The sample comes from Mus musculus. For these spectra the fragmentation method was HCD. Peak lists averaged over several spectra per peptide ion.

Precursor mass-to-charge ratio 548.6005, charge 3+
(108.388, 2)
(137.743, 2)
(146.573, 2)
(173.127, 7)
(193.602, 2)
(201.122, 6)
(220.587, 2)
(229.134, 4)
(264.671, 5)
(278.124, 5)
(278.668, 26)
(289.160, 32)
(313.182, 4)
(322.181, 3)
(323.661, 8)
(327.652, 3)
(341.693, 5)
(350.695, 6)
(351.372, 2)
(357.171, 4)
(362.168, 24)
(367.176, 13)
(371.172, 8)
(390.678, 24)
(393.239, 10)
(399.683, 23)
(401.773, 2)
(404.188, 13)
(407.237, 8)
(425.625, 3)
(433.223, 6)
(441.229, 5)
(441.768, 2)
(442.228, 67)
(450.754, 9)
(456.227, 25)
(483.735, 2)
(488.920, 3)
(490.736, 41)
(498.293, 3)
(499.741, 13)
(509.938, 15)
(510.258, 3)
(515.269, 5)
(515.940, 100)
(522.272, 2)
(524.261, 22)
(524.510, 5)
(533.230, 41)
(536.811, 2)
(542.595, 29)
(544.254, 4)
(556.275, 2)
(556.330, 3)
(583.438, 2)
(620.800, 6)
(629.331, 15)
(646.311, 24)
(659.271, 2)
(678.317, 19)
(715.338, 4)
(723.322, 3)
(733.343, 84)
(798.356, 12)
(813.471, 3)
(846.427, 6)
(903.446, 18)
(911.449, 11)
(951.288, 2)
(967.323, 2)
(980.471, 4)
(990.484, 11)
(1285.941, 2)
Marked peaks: [(289.160, "y2 +NR"), (404.188, "y3 +D"), (533.230, "y4 +E"), (646.311, "y5 +L"), (323.661, "y5^2"), (733.343, "y6 +S"), (367.176, "y6^2"), (846.427, "y7 +I"), (903.446, "y8 +G"), (990.484, "y9 +S"), (278.124, "b3^2 +(itraq4)-RSS(ph)"), (327.652, "b4^2 +V"), (371.172, "b5^2 +S"), (798.356, "b6 +G"), (399.683, "b6^2"), (911.449, "b7 +I"), (456.227, "b7^2"), (499.741, "b8^2 +S"), (556.275, "b9^2 +L"), (620.800, "b10^2 +E"), (678.317, "b11^2 +D"), (715.338, "y6-H2O"), (229.134, "b3-H3PO4^2"), (556.330, "b4-H3PO4"), (278.668, "b4-H3PO4^2"), (723.322, "b5-H2O"), (322.181, "b5-H3PO4^2"), (362.168, "b5-H2O^2"), (350.695, "b6-H3PO4^2"), (390.678, "b6-H2O^2"), (813.471, "b7-H3PO4"), (407.237, "b7-H3PO4^2"), (980.471, "b8-H2O"), (450.754, "b8-H3PO4^2"), (490.736, "b8-H2O^2"), (629.331, "b11-H3PO4^2"), (515.940, "p-H3PO4^3"), (542.595, "p-H2O^3"), (173.127, "IS-CO internal"), (201.122, "IS internal")]
Peptide: (itraq4)-RSS(ph)VSGISLEDNR - 55%; alternatively (itraq4)-RS(ph)SVSGISLEDNR - 40%
Same sequence; the site is what is uncertain.
Protein match: PDZ and LIM domain protein 4 (Pdlim4, P70271)
Taxon: Mus musculus